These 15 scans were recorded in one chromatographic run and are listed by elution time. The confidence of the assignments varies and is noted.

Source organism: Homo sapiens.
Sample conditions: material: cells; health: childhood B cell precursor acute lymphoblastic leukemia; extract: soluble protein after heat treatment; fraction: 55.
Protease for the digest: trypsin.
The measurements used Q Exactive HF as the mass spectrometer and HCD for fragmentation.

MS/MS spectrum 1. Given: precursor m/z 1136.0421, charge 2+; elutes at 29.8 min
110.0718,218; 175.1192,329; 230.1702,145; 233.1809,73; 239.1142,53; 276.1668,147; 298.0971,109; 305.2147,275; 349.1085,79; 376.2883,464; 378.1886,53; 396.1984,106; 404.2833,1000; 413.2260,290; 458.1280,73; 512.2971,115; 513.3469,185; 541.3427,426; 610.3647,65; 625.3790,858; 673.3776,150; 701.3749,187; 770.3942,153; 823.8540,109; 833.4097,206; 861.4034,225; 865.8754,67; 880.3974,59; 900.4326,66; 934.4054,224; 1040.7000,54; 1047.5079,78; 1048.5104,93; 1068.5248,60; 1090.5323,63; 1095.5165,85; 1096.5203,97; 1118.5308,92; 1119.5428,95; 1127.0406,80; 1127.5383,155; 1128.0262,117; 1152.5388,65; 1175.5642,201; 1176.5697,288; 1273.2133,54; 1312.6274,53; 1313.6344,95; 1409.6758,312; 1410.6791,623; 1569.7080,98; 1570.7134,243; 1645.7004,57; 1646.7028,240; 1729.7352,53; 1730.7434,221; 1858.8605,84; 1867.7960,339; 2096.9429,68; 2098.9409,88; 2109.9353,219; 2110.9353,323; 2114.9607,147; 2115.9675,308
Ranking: {"(+304.21)-VHC(+57.02)C(+57.02)PHGAFC(+57.02)DLVHTR picked at isotope +1": 0.99}
Peak identities:
y1 +R 175.12
y2 +T 276.17
y3 +H 413.23
y4 +V 512.30
y5 +L 625.38
y7 +C(+57.02)D 900.43
y8 +F 1047.51
y10 +GA 1175.56
y11 +H 1312.63
y12 +P 1409.68
y13 +C(+57.02) 1569.71
y14 +C(+57.02) 1729.74
b1 +(+304.21)-V 404.28
b2 +H 541.34
b3 +C(+57.02) 701.37
b4 +C(+57.02) 861.40
b6 +PH 1095.52
b7 +G 1152.54
b11 1645.70
y3-NH3 396.20
a1 376.29
a2 513.35
a3 673.38
a4 833.41
HT internal 239.11
HC(+57.02) internal 298.10
HC(+57.02)C(+57.02) internal 458.13
imm(H) 110.07
tag ion 305.21
y8 M+1 1048.51
b6 M+1 1096.52
y10 M+1 1176.57
y11 M+1 1313.63
y12 M+1 1410.68
y13 M+1 1570.71
b11 M+1 1646.70
y14 M+1 1730.74

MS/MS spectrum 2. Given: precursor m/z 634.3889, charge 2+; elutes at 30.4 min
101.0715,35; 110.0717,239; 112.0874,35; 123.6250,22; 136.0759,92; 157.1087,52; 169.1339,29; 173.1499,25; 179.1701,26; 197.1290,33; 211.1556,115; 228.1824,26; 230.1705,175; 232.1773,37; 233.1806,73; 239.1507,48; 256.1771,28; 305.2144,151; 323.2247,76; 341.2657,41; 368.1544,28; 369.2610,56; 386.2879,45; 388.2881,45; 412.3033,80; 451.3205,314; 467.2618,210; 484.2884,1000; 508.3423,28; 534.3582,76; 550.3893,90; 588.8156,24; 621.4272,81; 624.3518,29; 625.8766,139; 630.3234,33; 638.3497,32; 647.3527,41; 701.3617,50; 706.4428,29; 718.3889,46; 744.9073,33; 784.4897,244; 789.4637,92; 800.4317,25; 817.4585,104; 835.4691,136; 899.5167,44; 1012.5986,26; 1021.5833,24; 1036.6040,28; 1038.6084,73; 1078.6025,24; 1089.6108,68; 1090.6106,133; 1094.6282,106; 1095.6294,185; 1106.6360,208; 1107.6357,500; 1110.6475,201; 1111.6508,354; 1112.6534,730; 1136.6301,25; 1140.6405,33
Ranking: {"RVIDYAVK(+304.21)": 0.99}
Peak identities:
y1 +K(+304.21) 451.32
y2 +V 550.39
y3 +A 621.43
y4 +Y 784.49
y5 +D 899.52
y6 +I 1012.60
b2 +RV 256.18
b3 +I 369.26
b4 +D 484.29
b5 +Y 647.35
b6 +A 718.39
b7 +V 817.46
b2-NH3 239.15
b4-NH3 467.26
b5-NH3 630.32
b6-NH3 701.36
b7-NH3 800.43
a2 228.18
a3 341.27
a7 789.46
prec-NH3++ 625.88
imm(R-NH3) 112.09
imm(Y) 136.08
tag ion 305.21

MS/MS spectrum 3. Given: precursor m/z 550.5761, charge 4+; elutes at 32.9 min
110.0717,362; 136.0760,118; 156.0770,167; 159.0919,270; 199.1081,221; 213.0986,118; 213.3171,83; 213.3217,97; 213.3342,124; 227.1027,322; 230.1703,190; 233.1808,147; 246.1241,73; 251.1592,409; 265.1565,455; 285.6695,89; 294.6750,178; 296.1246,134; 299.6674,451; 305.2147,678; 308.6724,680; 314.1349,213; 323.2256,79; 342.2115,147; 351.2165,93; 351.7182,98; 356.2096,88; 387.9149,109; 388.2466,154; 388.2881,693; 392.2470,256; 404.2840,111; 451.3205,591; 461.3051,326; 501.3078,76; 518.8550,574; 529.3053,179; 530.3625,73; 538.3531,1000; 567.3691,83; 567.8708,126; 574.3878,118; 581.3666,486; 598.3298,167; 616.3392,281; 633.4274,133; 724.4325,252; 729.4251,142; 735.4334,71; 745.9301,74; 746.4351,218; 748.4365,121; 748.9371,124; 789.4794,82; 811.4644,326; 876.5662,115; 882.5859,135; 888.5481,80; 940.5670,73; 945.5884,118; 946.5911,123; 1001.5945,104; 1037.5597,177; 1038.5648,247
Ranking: {"(+304.21)-SHSIK(+304.21)PESWSK(+304.21) picked at isotope +1": 0.99}
Peak identities:
y1 +K(+304.21) 451.32
y2 +S 538.35
y3 +W 724.43
y4 +S 811.46
y6 +PE 1037.56
y7++ +K(+304.21) 735.43
b1 +(+304.21)-S 392.25
b2 +H 529.31
b2++ 265.16
b3 +S 616.34
b3++ 308.67
b4 +I 729.43
b5++ +K(+304.21) 581.37
b5+++ 387.91
b3-H2O 598.33
b3-H2O++ 299.67
b4-H2O++ 356.21
a2 501.31
PE-CO internal 199.11
PE internal 227.10
PES-H2O internal 296.12
PES internal 314.13
K(+304.21)P internal 530.36
SIK(+304.21) internal 633.43
K(+304.21)PES internal 746.44
imm(H) 110.07
imm(W) 159.09
tag ion 305.21
b5+++ M+1 388.25
y6 M+1 1038.56

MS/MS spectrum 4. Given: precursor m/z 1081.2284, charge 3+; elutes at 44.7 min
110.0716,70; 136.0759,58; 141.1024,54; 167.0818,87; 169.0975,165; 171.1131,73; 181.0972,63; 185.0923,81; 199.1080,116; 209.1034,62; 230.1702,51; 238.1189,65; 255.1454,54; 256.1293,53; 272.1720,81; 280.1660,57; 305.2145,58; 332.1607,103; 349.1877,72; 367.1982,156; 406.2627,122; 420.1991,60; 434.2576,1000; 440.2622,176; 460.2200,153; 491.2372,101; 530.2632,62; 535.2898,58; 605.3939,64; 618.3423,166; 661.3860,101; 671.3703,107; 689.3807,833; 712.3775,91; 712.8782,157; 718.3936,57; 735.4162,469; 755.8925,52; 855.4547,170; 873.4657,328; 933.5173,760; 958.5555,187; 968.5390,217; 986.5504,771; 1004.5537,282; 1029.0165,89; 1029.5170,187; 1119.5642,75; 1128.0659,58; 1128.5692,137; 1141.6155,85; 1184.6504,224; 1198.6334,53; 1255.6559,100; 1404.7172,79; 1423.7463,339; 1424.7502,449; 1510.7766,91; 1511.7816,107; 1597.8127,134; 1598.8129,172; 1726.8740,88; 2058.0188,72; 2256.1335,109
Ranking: {"(+304.21)-EPSAPSIPTPAYQSSPAGGHAPTPPTPAPR picked at isotope +1": 0.85}
Peak identities:
y2 +PR 272.17
y4 +PA 440.26
y7 +PPT 735.42
y9 +PT 933.52
y10 +A 1004.55
y11 +H 1141.62
y12 +G 1198.63
y13 +G 1255.66
y15 +PA 1423.75
y15++ 712.38
y16 +S 1510.78
y16++ 755.89
y17 +S 1597.81
y21++ 1029.02
y23++ +PT 1128.07
b1 +(+304.21)-E 434.26
b3 +PS 618.34
b4 +A 689.38
b6 +PS 873.47
b7 +I 986.55
b9 +PT 1184.65
y2-NH3 255.15
y7-NH3 718.39
b4-H2O 671.37
b6-H2O 855.45
b7-H2O 968.54
a1 406.26
a4 661.39
a7 958.56
AP-CO internal 141.10
PS-H2O internal 167.08
AP internal 169.10
PT-CO internal 171.11
PT-H2O internal 181.10
PS internal 185.09
PT internal 199.11
HA internal 209.10
PSA-H2O internal 238.12
PSA internal 256.13
PAY internal 332.16
PTPA internal 367.20
PAGGH internal 420.20
PAYQ internal 460.22
PAGGHA internal 491.24
PTPAY internal 530.26
imm(H) 110.07
imm(Y) 136.08
tag ion 305.21
y15++ M+1 712.88
y21++ M+1 1029.52
y23++ M+1 1128.57
y15 M+1 1424.75
y16 M+1 1511.78
y17 M+1 1598.81

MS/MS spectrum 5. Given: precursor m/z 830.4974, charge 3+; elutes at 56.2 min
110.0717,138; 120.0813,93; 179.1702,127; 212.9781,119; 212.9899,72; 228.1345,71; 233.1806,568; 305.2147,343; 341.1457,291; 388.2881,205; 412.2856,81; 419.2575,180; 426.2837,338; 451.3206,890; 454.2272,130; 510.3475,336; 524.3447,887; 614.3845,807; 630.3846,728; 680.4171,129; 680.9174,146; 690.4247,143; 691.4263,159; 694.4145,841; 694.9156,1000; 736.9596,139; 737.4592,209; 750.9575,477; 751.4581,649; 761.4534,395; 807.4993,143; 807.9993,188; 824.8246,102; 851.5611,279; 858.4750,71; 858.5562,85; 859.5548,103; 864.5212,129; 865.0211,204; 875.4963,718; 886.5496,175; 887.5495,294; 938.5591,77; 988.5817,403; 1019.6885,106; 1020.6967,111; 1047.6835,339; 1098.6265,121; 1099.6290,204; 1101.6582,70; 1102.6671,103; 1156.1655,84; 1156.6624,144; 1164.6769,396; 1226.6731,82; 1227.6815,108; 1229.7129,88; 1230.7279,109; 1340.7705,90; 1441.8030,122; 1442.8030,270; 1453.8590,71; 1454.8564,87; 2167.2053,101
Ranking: {"(+304.21)-NK(+304.21)PVPDQIINFYK(+304.21) picked at isotope +1": 0.99}
Peak identities:
y1 +K(+304.21) 451.32
y2 +Y 614.38
y3 +F 761.45
y4 +N 875.50
y5 +I 988.58
y6 +I 1101.66
y7 +Q 1229.71
y9 +PD 1441.80
b1 +(+304.21)-N 419.26
b2 +K(+304.21) 851.56
b2++ 426.28
b4 +PV 1047.68
b4++ 524.34
b6++ +PD 630.38
b7++ +Q 694.41
b8++ +I 750.96
b9++ +I 807.50
b10++ +N 864.52
y4-NH3 858.48
a4 1019.69
IN internal 228.13
PDQ internal 341.15
PDQI internal 454.23
imm(F) 120.08
tag ion 305.21
b7++ M+1 694.92
b8++ M+1 751.46
b9++ M+1 808.00
b10++ M+1 865.02
a4 M+1 1020.70
y6 M+1 1102.67
y9 M+1 1442.80

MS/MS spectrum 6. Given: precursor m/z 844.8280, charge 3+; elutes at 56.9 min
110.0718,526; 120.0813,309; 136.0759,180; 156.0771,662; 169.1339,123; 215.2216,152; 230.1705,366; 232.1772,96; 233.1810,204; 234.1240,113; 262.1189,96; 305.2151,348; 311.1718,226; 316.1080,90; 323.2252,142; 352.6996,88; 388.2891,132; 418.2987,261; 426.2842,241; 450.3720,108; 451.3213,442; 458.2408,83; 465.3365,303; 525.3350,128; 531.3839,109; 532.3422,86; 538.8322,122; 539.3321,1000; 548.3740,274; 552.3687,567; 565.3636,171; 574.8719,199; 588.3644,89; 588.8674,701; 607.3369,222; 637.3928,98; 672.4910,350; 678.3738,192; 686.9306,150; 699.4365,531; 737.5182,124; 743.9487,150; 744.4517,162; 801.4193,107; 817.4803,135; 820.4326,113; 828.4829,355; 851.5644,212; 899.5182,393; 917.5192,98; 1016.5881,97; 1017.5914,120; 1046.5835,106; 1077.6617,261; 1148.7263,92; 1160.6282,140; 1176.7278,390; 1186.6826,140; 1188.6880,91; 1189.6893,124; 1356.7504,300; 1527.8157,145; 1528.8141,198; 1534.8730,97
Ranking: no peptide assigned

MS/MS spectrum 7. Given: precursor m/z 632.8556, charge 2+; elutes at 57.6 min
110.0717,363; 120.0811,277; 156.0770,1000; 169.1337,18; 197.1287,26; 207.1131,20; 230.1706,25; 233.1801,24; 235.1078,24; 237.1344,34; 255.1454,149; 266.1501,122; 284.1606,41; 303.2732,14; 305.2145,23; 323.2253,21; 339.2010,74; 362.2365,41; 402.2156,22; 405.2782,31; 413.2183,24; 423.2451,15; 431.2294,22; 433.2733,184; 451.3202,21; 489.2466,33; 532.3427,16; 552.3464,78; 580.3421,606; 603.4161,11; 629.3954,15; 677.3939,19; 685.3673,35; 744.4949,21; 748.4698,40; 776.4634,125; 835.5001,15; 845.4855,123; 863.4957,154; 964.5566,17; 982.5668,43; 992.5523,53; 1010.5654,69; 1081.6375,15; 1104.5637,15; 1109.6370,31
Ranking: {"(+304.21)-GAFPVSFVH": 0.99}
Peak identities:
y1 +H 156.08
y2 +V 255.15
y3 +F 402.22
y4 +S 489.25
y6 +PV 685.37
b1 +(+304.21)-G 362.24
b2 +A 433.27
b3 +F 580.34
b4 +P 677.39
b5 +V 776.46
b6 +S 863.50
b7 +F 1010.57
b8 +V 1109.64
y2-H2O 237.13
b6-H2O 845.49
b7-H2O 992.55
a2 405.28
a3 552.35
a5 748.47
a6 835.50
a7 982.57
a8 1081.64
PV-CO internal 169.13
PV internal 197.13
SF-CO internal 207.11
SF internal 235.11
PVS-H2O internal 266.15
PVS internal 284.16
FPVS internal 431.23
imm(H) 110.07
imm(F) 120.08
tag ion 305.21

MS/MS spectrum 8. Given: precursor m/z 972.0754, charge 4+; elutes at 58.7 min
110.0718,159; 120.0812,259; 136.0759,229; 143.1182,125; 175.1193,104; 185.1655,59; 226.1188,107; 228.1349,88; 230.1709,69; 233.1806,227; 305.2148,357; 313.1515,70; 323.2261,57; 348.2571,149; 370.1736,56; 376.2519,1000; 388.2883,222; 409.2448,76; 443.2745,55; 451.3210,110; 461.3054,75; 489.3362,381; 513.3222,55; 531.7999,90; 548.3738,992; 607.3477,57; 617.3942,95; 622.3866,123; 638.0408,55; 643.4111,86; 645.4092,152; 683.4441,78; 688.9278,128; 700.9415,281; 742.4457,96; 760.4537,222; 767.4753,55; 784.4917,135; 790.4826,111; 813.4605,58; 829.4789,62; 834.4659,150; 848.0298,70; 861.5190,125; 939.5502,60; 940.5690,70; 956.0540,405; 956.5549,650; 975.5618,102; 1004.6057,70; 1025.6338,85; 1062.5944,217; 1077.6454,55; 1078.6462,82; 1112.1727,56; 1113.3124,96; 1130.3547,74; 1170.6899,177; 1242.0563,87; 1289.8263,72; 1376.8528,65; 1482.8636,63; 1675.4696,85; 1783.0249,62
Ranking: {"(+304.21)-APPLTPSK(+304.21)PPVVVDWASGVSPK(+304.21)PDPK(+304.21) picked at isotope +2": 0.90}
Peak identities:
y1 +K(+304.21) 451.32
y2 +P 548.37
y4 +PD 760.45
y6++ +PK(+304.21) 645.41
y7 +S 1376.85
y7++ 688.93
b1 +(+304.21)-A 376.25
b4 +PPL 683.44
b5 +T 784.49
b8++ +PSK(+304.21) 700.94
y4-H2O 742.45
a1 348.26
PPLT internal 409.24
PPVVVD internal 607.35
PSK(+304.21) internal 617.39
tag ion 305.21

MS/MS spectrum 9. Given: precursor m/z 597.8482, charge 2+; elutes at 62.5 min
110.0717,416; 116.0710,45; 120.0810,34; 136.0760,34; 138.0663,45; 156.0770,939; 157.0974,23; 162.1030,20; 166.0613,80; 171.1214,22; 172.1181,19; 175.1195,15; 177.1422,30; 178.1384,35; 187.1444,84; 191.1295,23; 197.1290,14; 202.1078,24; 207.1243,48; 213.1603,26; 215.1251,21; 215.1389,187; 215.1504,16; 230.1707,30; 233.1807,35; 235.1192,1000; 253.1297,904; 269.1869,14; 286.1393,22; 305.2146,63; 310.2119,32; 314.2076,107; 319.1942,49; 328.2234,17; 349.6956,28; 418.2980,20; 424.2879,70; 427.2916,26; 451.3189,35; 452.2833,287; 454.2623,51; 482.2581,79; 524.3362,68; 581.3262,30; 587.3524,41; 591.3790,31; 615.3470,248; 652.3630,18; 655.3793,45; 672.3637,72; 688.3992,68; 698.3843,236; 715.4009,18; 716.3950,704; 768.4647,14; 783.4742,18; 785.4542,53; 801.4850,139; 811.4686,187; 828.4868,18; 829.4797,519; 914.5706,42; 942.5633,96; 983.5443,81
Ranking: {"(+304.21)-FYTLIPH": 0.99}
Peak identities:
y1 +H 156.08
y2 +P 253.13
b1 +(+304.21)-F 452.28
b2 +Y 615.35
b3 +T 716.40
b4 +L 829.48
b5 +I 942.56
y1-H2O 138.07
y2-H2O 235.12
b3-H2O 698.38
b4-H2O 811.47
a1 424.29
a2 587.35
a3 688.40
a4 801.49
a5 914.57
TL-CO internal 187.14
TL-H2O internal 197.13
TL internal 215.14
TLI-H2O internal 310.21
TLI internal 328.22
imm(H) 110.07
imm(F) 120.08
imm(Y) 136.08
tag ion 305.21

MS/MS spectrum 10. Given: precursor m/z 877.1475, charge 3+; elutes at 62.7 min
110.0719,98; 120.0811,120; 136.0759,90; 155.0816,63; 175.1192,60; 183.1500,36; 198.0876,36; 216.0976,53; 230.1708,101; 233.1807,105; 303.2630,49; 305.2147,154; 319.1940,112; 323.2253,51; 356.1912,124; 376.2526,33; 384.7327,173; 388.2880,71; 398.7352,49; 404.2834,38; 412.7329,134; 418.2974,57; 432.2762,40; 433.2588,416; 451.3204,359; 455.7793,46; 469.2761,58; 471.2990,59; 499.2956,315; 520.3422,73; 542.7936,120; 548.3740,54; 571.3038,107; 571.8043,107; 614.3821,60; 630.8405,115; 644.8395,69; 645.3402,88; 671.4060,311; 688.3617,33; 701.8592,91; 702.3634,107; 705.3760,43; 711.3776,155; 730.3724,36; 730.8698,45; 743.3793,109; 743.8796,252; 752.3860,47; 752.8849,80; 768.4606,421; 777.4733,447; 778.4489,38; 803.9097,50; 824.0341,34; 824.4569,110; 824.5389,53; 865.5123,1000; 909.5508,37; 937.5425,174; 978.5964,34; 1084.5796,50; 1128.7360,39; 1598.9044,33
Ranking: {"(+304.21)-GHPDLIM(+15.99)GFNTFLPPGYK(+304.21) picked at isotope +1": 0.99}
Peak identities:
y1 +K(+304.21) 451.32
y2 +Y 614.38
y3 +G 671.41
y4 +P 768.46
y4++ 384.73
y5 +P 865.51
y5++ 433.26
y6 +L 978.60
b2 +(+304.21)-GH 499.30
b4 +PD 711.38
b4++ 356.19
b5 +L 824.46
b5++ 412.73
b6 +I 937.54
b6++ 469.28
b7 +M(+15.99) 1084.58
b7++ 542.79
b8++ +G 571.30
b9++ +F 644.84
b10++ +N 701.86
b11++ +T 752.39
b11-H2O++ 743.38
a2 471.30
a6 909.55
PG internal 155.08
NT-H2O internal 198.09
NT internal 216.10
imm(H) 110.07
imm(F) 120.08
imm(Y) 136.08
tag ion 305.21
b8++ M+1 571.80
b9++ M+1 645.34
b10++ M+1 702.36
b11-H2O++ M+1 743.88
b11++ M+1 752.88

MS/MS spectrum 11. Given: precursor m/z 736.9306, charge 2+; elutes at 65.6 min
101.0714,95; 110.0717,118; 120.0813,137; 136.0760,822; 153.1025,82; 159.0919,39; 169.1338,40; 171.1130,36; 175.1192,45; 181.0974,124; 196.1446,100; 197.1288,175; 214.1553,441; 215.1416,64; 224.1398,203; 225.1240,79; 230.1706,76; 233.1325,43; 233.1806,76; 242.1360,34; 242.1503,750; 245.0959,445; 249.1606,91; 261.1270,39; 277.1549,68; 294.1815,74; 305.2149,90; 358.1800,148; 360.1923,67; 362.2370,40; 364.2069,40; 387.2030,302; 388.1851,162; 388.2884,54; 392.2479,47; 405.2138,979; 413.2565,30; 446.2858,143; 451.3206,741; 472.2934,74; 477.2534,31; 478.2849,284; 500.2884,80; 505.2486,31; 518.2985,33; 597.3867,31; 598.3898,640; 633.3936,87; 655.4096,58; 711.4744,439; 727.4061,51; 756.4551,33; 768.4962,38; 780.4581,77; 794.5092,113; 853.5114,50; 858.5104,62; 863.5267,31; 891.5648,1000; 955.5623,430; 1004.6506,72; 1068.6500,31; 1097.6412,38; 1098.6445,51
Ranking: {"QLYLPM(+15.99)LFK(+304.21)": 0.99}
Peak identities:
y1 +K(+304.21) 451.32
y2 +F 598.39
y3 +L 711.47
y4 +M(+15.99) 858.51
y5 +P 955.56
y5++ 478.28
y6 +L 1068.65
b2 +QL 242.15
b3 +Y 405.21
b4 +L 518.30
y4-CH4SO 794.51
y5-CH4SO 891.56
y5-CH4SO++ 446.29
y6-CH4SO 1004.65
b2-H2O 224.14
b2-NH3 225.12
b3-H2O 387.20
b3-NH3 388.19
b4-H2O 500.29
a1 101.07
a2 214.16
M(+15.99)L-CO internal 233.13
PM(+15.99) internal 245.10
LY-CO internal 249.16
M(+15.99)L internal 261.13
LY internal 277.15
LPM(+15.99) internal 358.18
PM(+15.99)LF internal 505.25
imm(F) 120.08
imm(Y) 136.08
tag ion 305.21

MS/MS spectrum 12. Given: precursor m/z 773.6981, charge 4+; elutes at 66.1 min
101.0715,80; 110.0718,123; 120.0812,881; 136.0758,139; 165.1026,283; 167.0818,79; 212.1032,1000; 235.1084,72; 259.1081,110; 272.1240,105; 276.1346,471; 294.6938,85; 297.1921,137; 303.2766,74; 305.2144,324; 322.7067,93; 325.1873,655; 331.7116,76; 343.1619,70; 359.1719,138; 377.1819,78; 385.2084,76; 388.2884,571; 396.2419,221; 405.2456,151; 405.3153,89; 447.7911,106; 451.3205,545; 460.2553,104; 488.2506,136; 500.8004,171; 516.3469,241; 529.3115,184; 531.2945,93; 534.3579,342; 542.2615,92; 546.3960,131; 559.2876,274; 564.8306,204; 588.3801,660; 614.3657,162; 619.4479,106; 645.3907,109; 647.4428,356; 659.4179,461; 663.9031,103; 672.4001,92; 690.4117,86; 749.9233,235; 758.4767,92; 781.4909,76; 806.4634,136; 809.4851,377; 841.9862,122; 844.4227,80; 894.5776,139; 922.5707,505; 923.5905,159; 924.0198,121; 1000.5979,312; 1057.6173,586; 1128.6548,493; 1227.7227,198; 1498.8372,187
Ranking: {"FQTK(+304.21)IPNIYAIGDVVAGPMLAHK(+304.21)": 0.99}
Peak identities:
y1 +K(+304.21) 451.32
y2 +H 588.38
y2++ 294.69
y3 +A 659.42
y6 +PML 1000.60
y6++ 500.80
y7 +G 1057.62
y7++ 529.31
y8 +A 1128.65
y8++ 564.83
y9 +V 1227.72
y9++ 614.37
y10++ +V 663.90
y12 +GD 1498.84
y12++ 749.92
y13++ +I 806.46
y14++ +A 841.99
b2 +FQ 276.13
b3 +T 377.18
b4 +K(+304.21) 809.49
b4++ 405.25
b5 +I 922.57
b2-NH3 259.11
b3-H2O 359.17
b4-H2O++ 396.24
b14-H2O++ 924.02
a4 781.49
a5 894.58
PN internal 212.10
YA internal 235.11
GDV internal 272.12
IPN internal 325.19
IGDV internal 385.21
PNIY internal 488.25
TK(+304.21)-H2O internal 516.35
TK(+304.21) internal 534.36
K(+304.21)I internal 546.40
PNIYA internal 559.29
TK(+304.21)I internal 647.44
imm(Q) 101.07
imm(H) 110.07
imm(F) 120.08
imm(Y) 136.08
tag ion 305.21

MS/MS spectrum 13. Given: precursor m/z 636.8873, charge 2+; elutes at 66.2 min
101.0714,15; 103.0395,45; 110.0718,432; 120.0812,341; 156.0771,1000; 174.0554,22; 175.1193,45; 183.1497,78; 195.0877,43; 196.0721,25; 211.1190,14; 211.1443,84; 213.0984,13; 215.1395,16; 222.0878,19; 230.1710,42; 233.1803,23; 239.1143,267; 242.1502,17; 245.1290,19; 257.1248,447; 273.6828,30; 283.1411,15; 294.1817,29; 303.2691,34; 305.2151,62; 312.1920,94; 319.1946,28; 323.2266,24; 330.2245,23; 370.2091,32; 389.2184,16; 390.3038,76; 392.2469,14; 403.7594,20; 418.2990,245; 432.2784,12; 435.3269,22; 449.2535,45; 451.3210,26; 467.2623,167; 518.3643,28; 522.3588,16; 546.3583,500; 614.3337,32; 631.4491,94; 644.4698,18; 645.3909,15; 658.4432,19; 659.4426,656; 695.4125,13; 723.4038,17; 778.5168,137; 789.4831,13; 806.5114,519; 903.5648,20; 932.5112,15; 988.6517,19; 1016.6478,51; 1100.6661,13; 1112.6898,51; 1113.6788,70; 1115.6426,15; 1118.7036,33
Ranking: {"(+304.21)-LQLFPLTH": 0.99}
Peak identities:
y1 +H 156.08
y2 +T 257.12
y3 +L 370.21
y4 +P 467.26
y5 +F 614.33
b1 +(+304.21)-L 418.30
b2 +Q 546.36
b3 +L 659.44
b4 +F 806.51
b5 +P 903.56
b6 +L 1016.65
y2-H2O 239.11
y4-H2O 449.25
b4-NH3 789.48
b7-NH3 1100.67
a1 390.30
a2 518.36
a3 631.45
a4 778.52
a6 988.65
PL-CO internal 183.15
PL internal 211.14
LT internal 215.14
QL internal 242.15
FP internal 245.13
PLT-H2O internal 294.18
PLT internal 312.19
QLF internal 389.22
imm(Q) 101.07
imm(H) 110.07
imm(F) 120.08
tag ion 305.22

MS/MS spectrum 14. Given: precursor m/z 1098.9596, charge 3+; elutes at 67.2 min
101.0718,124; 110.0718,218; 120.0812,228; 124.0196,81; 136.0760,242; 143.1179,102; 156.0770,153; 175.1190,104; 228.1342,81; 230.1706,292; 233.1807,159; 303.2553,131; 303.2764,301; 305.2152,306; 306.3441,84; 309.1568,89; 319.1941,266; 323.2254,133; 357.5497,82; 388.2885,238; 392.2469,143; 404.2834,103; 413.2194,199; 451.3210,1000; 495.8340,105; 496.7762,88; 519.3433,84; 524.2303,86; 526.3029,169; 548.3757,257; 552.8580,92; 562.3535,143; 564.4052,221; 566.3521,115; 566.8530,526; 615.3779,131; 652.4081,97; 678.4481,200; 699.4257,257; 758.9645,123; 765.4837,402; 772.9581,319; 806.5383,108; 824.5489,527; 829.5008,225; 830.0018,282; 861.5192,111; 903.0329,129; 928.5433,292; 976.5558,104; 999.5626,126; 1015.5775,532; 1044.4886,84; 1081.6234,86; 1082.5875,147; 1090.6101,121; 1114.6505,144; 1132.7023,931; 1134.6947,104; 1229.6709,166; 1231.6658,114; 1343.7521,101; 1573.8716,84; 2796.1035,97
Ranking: {"(+304.21)-SK(+304.21)PPNPPAFIFM(+15.99)IDVSYSNIK(+304.21) picked at isotope +1": 0.99}
Peak identities:
y1 +K(+304.21) 451.32
y2 +I 564.41
y3 +N 678.45
y4 +S 765.48
y5 +Y 928.54
y6 +S 1015.58
y7 +V 1114.65
y8 +D 1229.67
b1 +(+304.21)-S 392.25
b2 +K(+304.21) 824.55
b5 +PPN 1132.70
b5++ 566.85
b6++ +P 615.38
b8++ +PA 699.43
b9++ +F 772.96
b10++ +I 829.50
b11++ +F 903.03
b12++ +M(+15.99) 976.56
b14++ +ID 1090.61
b2-H2O 806.54
NI internal 228.13
PPN internal 309.16
PPAF internal 413.22
PPAFI internal 526.30
imm(F) 120.08
imm(Y) 136.08
tag ion 305.22
b10++ M+1 830.00

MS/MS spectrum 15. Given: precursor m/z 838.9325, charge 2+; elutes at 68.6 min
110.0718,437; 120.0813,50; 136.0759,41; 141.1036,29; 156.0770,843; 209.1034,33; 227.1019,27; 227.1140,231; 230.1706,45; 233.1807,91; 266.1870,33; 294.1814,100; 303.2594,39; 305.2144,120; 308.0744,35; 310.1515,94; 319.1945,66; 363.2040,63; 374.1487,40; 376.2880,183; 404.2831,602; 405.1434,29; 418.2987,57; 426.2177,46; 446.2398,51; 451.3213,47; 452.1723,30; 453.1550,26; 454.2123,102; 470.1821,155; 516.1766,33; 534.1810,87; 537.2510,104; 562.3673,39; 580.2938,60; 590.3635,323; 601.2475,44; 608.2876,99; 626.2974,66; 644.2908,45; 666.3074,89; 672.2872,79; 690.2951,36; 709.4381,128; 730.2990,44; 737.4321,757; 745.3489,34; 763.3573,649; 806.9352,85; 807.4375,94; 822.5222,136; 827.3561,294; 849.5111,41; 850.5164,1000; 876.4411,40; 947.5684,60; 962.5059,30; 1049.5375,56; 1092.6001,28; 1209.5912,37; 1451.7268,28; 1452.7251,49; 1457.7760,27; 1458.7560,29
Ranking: {"(+304.21)-VWFLPPVC(+57.02)M(+15.99)AH": 0.99}
Peak identities:
y1 +H 156.08
y2 +A 227.11
y3 +M(+15.99) 374.15
y4 +C(+57.02) 534.18
y6 +PV 730.30
y7 +P 827.36
b1 +(+304.21)-V 404.28
b2 +W 590.36
b3 +F 737.43
b4 +L 850.52
b5 +P 947.57
y2-H2O 209.10
y3-CH4SO 310.15
y4-CH4SO 470.18
y6-CH4SO 666.31
y7-CH4SO 763.36
y8-CH4SO 876.44
y10-CH4SO 1209.59
a1 376.29
a2 562.37
a3 709.44
a4 822.52
prec-CH4SO++ 806.94
PPV internal 294.18
C(+57.02)M(+15.99) internal 308.07
PPVC(+57.02) internal 454.21
PPVC(+57.02)M(+15.99) internal 601.25
PPVC(+57.02)M(+15.99)A internal 672.29
imm(H) 110.07
imm(F) 120.08
tag ion 305.21
prec-CH4SO++ M+1 807.44